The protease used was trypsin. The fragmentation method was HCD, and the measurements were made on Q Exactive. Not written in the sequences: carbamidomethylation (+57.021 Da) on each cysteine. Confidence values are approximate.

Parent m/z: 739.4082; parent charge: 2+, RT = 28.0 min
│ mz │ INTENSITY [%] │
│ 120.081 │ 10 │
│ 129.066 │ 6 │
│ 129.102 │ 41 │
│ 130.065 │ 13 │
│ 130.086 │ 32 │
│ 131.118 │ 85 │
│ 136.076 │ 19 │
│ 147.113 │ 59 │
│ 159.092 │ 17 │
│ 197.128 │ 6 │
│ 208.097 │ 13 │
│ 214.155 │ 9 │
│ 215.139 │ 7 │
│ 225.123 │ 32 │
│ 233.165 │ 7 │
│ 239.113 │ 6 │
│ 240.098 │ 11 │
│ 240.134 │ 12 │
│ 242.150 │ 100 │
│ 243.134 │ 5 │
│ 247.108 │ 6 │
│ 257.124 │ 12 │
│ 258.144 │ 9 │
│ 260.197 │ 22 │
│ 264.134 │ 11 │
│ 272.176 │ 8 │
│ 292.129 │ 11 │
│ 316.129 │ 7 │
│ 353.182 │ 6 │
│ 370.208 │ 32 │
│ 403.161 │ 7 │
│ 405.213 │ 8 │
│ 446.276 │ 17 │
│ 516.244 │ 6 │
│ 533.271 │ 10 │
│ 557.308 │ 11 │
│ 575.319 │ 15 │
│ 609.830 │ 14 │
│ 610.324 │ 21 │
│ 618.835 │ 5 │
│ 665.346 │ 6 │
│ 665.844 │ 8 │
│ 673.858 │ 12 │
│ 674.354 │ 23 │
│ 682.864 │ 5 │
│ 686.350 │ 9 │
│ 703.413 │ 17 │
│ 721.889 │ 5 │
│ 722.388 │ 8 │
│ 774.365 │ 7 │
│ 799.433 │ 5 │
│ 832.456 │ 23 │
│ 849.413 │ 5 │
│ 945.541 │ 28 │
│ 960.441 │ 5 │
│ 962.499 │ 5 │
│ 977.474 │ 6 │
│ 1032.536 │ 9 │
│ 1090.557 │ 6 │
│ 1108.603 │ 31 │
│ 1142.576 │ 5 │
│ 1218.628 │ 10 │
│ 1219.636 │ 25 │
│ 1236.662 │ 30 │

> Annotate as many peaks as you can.
147.113: y1, 260.197: y2, 446.276: y3, 575.319: y4, 703.413: y5, 832.456: y6, 945.541: y7, 1108.603: y8, 1236.662: y9, 618.835: y9++, 682.864: y10++, 242.150: b2, 370.208: b3, 533.271: b4, 1032.536: b8, 129.102: y1-H2O, 130.086: y1-NH3, 557.308: y4-H2O, 1219.636: y9-NH3, 609.830: y9-H2O++, 610.324: y9-NH3++, 673.858: y10-H2O++, 674.354: y10-NH3++, 225.123: b2-NH3, 353.182: b3-NH3, 516.244: b4-NH3, 214.155: a2, 215.139: internal IE-CO, 240.134: internal EK-H2O, 243.134: internal IE, 257.124: internal QQ, 258.144: internal EK, 264.134: internal QY-CO, 292.129: internal QY, 316.129: internal EW, 405.213: internal QYI, 136.076: immonium Y, 159.092: immonium W

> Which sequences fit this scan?
* LQQYIEKEWIK, very high, 99%

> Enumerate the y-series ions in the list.
y1, y2, y3, y4, y5, y6, y7, y8, y9 and y10.

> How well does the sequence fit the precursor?
Calculation gives m/z 739.4061, hence an error of +2.8 ppm.